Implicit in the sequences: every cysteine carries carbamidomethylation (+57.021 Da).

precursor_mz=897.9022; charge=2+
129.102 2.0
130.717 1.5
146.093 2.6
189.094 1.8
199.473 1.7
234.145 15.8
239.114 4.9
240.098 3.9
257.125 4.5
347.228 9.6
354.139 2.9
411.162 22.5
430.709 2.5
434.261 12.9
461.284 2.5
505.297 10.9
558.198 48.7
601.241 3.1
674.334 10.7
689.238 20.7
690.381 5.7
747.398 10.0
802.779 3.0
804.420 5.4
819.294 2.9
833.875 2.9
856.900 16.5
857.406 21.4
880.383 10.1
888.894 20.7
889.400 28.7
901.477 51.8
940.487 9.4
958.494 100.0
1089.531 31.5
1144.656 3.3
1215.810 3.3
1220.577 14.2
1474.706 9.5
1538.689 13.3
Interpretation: QQGGGM[Oxidation]MMGPGGGGAASLSK, almost certain
Formula: C70H119N23O26S3; Error: +2.2 ppm; Bonds covered: 13 of 19; Neutral mass: 1793.790 Da; Residues the ladder does not order: G3-M6, G13-A15, S19-K20
Ions assigned:
129.102 2.0 y1-H2O
130.717 1.5 ?
146.093 2.6 ?
189.094 1.8 ?
199.473 1.7 ?
234.145 15.8 y2
239.114 4.9 b2-H2O
240.098 3.9 b2-NH3
257.125 4.5 b2
347.228 9.6 y3
354.139 2.9 b4-NH3
411.162 22.5 b5-NH3
430.709 2.5 ?
434.261 12.9 y4
461.284 2.5 ?
505.297 10.9 y5
558.198 48.7 b6-NH3
601.241 3.1 ?
674.334 10.7 ?
689.238 20.7 b7-NH3
690.381 5.7 y8
747.398 10.0 y9
802.779 3.0 ?
804.420 5.4 y10
819.294 2.9 b8-H2O
833.875 2.9 y19++
856.900 16.5 ?
857.406 21.4 ?
880.383 10.1 ?
888.894 20.7 precursor-H2O++
889.400 28.7 precursor-NH3++
901.477 51.8 y11
940.487 9.4 y12-H2O
958.494 100.0 y12
1089.531 31.5 y13
1144.656 3.3 ?
1215.810 3.3 ?
1220.577 14.2 y14
1474.706 9.5 ?
1538.689 13.3 y18

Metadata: Material from Homo sapiens was analysed. Sample conditions: strain: U2OS; treatment: hydroxyurea; time: 24 h; extract: His10-SUMO-2 conjugate purification (denaturing). Enzymatic digestion was performed using trypsin. The method of fragmentation was HCD.